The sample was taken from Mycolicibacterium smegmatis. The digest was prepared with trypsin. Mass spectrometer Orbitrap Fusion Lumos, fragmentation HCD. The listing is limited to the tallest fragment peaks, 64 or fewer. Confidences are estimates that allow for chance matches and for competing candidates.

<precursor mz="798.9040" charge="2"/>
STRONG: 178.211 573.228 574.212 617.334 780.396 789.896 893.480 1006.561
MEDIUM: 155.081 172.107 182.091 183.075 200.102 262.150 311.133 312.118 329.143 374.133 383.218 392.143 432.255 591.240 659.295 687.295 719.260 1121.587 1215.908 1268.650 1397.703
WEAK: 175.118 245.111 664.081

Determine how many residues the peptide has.
Peptide length = 14 residues.

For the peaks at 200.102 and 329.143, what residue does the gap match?
The peaks are 129.041 apart, matching glutamate (E) with residue mass 129.043.

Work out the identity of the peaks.
y1 (175.118); y2 (262.150); y4 (432.255); y6 (617.334); y7 (780.396); y8 (893.480); y9 (1006.561); y10 (1121.587); y11 (1268.650); y12 (1397.703); b2 (200.102); b3 (329.143); b5 (591.240); b2-18 (182.091); b2-17 (183.075); b3-18 (311.133); b3-17 (312.118); b5-18 (573.228); b5-17 (574.212); b6-17 (687.295); a2 (172.107); p-18(2+) (789.896); EFD-18 internal (374.133); EFD internal (392.143)

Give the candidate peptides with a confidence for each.
QAEFDILYGQGISR
P(correct): 0.99

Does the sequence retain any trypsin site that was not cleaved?
Count: 0.

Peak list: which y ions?
y1, y2, y4, y6, y7, y8, y9, y10, y11 and y12.

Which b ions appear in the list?
b2, b3 and b5.